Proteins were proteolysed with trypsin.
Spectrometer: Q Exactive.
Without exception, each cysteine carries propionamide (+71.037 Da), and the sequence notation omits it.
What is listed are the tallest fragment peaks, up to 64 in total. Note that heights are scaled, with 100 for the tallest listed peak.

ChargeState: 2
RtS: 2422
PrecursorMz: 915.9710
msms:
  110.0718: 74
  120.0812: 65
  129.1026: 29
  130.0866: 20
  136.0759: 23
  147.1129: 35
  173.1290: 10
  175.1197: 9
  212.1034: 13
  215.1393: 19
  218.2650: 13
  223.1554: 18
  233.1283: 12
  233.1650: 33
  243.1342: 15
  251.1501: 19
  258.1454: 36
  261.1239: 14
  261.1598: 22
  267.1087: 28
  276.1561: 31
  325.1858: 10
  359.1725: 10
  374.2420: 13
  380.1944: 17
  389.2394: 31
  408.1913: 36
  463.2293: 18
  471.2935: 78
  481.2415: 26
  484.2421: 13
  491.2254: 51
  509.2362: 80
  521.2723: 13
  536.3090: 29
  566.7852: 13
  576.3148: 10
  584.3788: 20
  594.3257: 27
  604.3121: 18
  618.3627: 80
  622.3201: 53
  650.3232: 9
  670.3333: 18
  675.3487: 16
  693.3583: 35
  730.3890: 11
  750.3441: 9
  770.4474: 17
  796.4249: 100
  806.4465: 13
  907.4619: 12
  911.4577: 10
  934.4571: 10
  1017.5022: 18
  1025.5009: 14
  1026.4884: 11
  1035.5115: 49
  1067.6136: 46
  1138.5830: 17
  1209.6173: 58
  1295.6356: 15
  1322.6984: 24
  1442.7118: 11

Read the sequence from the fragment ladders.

The precursor is at m/z 915.9710, its charge is 2+, and its neutral mass is 1829.927 Da.

y ions read from the C-terminal end; the starting point is water plus a proton (19.018):
y1 147.1129: +128.0951 = K
y2 276.1561: +129.0432 = E
y3 389.2394: +113.0833 = L/I
y4 536.3090: +147.0696 = F
y6 796.4249: +260.1159 = a gap that fits L/I + M(+15.99), or P + Y (order open)
y7 911.4577: +115.0328 = D
y8 1025.5009: +114.0432 = N
y9 1138.5830: +113.0821 = L/I
y10 1209.6173: +71.0343 = A
y11 1322.6984: +113.0811 = L/I
What remains between the final y ion and the whole peptide (MH+)? 508.24 = a gap that this step does not resolve

b-ion ladder, read starting at the N-terminus, from a single proton (1.007):
b2 243.1342: +242.1269 = a gap that fits E + L/I, or K + N (order open)
b4 509.2362: +266.1020 = a gap that fits E + H (order open)
b5 622.3201: +113.0839 = L/I
b6 693.3583: +71.0382 = A
b7 806.4465: +113.0882 = L/I
b9 1035.5115: +229.0650 = a gap that fits D + N (order open)
b11 1295.6356: +260.1241 = a gap that fits L/I + M(+15.99), or P + Y (order open)
b12 1442.7118: +147.0762 = F
From the last b ion up to MH+ less water: 370.21 = a gap that this step does not resolve

Together the steps give [gap 242.1269][gap 266.1020]LALND[gap 260.1241]FLEK, with each open stretch written as its mass. Any L could be I.

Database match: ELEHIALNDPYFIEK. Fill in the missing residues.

EL weighs 242.127, for the gap of 242.1269.
EH weighs 266.102, for the gap of 266.1020.
PY weighs 260.116, for the gap of 260.1241.
Its calculated mass is 1829.920 Da, and the precursor gives 1829.927.

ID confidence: 99%
Peak assignments:
mz,ion
147.1129,y1
276.1561,y2
389.2394,y3
536.3090,y4
796.4249,y6
911.4577,y7
1025.5009,y8
1138.5830,y9
1209.6173,y10
1322.6984,y11
730.3890,y12^2
243.1342,b2
509.2362,b4
622.3201,b5
693.3583,b6
806.4465,b7
1035.5115,b9
566.7852,b10^2
1295.6356,b11
1442.7118,b12
129.1026,y1-H2O
130.0866,y1-NH3
258.1454,y2-H2O
491.2254,b4-H2O
604.3121,b5-H2O
675.3487,b6-H2O
1017.5022,b9-H2O
215.1393,a2
481.2415,a4
594.3257,a5
907.4619,parent-NH3^2
223.1554,internal-HI-CO
233.1283,internal-PY-CO
233.1650,internal-FI-CO
251.1501,internal-HI
261.1239,internal-PY
261.1598,internal-FI
267.1087,internal-EH
380.1944,internal-LEH
408.1913,internal-PYF
650.3232,internal-PYFIE
110.0718,imm(H)
120.0812,imm(F)
136.0759,imm(Y)